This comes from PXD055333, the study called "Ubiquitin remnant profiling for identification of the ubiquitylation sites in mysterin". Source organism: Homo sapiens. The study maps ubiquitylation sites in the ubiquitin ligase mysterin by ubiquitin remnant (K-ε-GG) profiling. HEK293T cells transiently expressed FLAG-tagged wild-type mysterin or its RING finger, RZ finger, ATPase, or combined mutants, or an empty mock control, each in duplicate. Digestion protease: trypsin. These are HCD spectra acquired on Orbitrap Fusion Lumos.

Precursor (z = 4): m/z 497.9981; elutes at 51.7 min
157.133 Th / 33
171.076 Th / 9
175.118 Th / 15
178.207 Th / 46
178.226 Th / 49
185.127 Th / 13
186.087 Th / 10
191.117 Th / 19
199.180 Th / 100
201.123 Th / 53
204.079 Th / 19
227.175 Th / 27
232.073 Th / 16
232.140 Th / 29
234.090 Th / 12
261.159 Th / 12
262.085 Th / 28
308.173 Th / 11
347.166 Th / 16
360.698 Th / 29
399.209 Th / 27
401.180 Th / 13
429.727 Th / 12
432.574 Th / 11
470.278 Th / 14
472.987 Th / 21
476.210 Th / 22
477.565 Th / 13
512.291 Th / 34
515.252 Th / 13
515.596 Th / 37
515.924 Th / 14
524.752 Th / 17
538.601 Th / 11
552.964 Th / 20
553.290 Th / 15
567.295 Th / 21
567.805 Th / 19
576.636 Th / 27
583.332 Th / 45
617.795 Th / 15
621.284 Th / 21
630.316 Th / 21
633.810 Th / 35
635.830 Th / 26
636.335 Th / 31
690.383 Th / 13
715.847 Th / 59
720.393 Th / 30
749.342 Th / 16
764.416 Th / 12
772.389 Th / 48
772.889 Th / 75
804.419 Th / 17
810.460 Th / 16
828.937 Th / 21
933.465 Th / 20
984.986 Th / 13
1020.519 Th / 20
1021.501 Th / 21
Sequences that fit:
- TC[Carbamidomethyl]AILC[Carbamidomethyl]HIYHHALHSR | firm
Bond coverage: 12 of 15
Order not fixed by the main ion series: T1-C2, Y9-H10, H14-S15
Interpreted peaks: y1 (175.118) | a2 (234.090) | b2 (262.085) | y6++ (360.698) | y3 (399.209) | y11+++ (477.565) | y4 (512.291) | y12+++ (515.252) | y13+++ (552.964) | y9++ (567.295) | y14+++ (576.636) | y5 (583.332) | y10++ (635.830) | y10++ isotope (636.335) | y11++ (715.847) | y6 (720.393) | y12++ (772.389) | y12++ isotope (772.889) | y13++ (828.937) | y8 (1020.519)